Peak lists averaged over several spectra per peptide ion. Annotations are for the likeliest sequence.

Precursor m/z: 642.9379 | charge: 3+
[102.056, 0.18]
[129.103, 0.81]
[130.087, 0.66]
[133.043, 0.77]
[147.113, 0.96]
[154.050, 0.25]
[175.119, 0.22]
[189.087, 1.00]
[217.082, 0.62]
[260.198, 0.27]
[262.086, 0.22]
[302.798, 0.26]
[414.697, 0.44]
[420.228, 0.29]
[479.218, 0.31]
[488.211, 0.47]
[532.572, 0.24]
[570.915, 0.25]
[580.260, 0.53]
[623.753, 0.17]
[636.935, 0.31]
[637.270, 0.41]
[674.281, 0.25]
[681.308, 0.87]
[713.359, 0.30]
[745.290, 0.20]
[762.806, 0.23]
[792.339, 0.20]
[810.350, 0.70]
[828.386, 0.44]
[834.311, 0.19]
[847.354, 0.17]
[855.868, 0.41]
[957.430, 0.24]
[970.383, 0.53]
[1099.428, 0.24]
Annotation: imm(E) 102.056, y1-H2O 129.103, y1-NH3 130.087, imm(C(cam)) 133.043, y1 147.113, a2 189.087, b2 217.082, y2 260.198, internal-TC[Carbamidomethyl] 262.086, b7^2+ 414.697, y3 420.228, b8^2+ 479.218, b4 488.211, y12^3+ 532.572, y13^3+ 570.915, y4 580.260, b10^2+ 623.753, parent-H2O^3+ 636.935, parent-NH3^3+ 637.270, b11^2+ 674.281, y5 681.308, b6 713.359, b12-H2O^2+ 745.290, y6-H2O 792.339, y6 810.350, b7 828.386, b13^2+ 834.311, y13-NH3^2+ 847.354, y13^2+ 855.868, b8 957.430, y7 970.383, y8 1099.428
Candidate: SEDRPKDEC[Carbamidomethyl]ETC[Carbamidomethyl]C[Carbamidomethyl]IK
Probability correct: 99%
PTMs: carbamidomethylation on C9, carbamidomethylation on C12 and carbamidomethylation on C13
Formula: C74H123N23O31S3
Monoisotopic mass: 1925.7917 Da
Share of listed intensity explained: 93%
Backbone bonds with an ion: 12 of 14
Protein's organism: Escherichia coli
Residues whose order the peaks leave open: S1-E2, P5-K6

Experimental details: Material from Escherichia coli was analysed. Frag. method: HCD.